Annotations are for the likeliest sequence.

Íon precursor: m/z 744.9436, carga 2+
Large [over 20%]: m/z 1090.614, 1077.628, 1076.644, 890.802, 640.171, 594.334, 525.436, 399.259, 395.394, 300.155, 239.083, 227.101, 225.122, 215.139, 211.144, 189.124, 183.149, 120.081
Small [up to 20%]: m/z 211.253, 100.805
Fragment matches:
y2 189.124
y4 399.259
y10 1076.644
b3 300.155
b10 1090.614
b11 2+ 594.334
b2-H2O 225.122
a2 215.139
int LP-CO 183.149
int LP 211.144
int PE 227.101
Best match: ELGLPVRPEVPLIG
Probability: 85%
Alternatives: other (15%)
Mods: none; Theoretical neutral mass: 1487.8712 Da; Precursor mass error: +1.0 ppm; Intensity explained: 68%; Backbone bonds with an ion: 5 of 13; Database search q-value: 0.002; Specificity: one end was not made by the enzyme; Stretches of unproven order: E1-G3, P5-V10, I13-G14

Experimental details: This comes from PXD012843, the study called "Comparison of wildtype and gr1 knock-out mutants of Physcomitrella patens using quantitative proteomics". This one is from Physcomitrium patens. Sample conditions: material: protonema; treatment: high light; time: 1 h; mixed genotypes: wild type background (plastid roGFP2 sensor line) and gr1 knockout. Cleavage enzyme: trypsin. MS2 spectra: HCD, acquired on Q Exactive.